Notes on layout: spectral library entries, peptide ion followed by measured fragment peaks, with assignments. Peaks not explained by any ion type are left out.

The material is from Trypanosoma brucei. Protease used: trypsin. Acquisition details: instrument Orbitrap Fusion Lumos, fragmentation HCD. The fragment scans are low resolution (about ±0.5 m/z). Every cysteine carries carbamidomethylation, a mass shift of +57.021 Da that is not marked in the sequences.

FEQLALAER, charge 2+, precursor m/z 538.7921
157.20 18 [y1-H2O] / 158.15 20 [y1-NH3] / 175.20 84 [y1]
249.14 78 [a2] / 277.21 43 [b2] / 287.21 18 [y2-NH3]
304.20 29 [y2] / 358.25 28 [y3-NH3] / 375.23 52 [y3]
405.31 27 [b3] / 488.36 47 [y4] / 490.32 31 [a4]
559.38 100 [y5] / 672.46 76 [y6] / 673.43 27 [y6 13C]
783.52 26 [y7-NH3] / 800.53 79 [y7] / 801.49 33 [y7 13C]
929.57 18 [y8]
Conf.: firm

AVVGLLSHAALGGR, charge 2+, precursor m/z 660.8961
143.23 54 [a2] / 158.18 19 [y1-NH3] / 171.20 61 [b2]
175.23 78 [y1] / 270.25 29 [b3] / 289.19 17 [y3]
299.25 13 [a4] / 327.27 39 [b4] / 341.32 49 [y7++]
402.28 16 [y4] / 412.35 18 [a5] / 440.31 18 [b5]
441.39 28 [y9++] / 473.42 33 [y5] / 498.10 17 [y10++]
526.34 25 [y6-H2O or y11++] / 544.38 51 [y6] / 545.41 93 [b12++]
576.11 46 [y12++] / 625.41 13 [y13++] / 681.45 48 [y7]
682.41 15 [y7 13C] / 768.46 100 [y8] / 769.45 38 [y8 13C]
881.53 81 [y9] / 882.53 32 [y9 13C] / 994.62 16 [y10]
1051.64 78 [y11] / 1052.61 42 [y11 13C] / 1150.73 38 [y12]
1151.68 23 [y12 13C]
Conf.: firm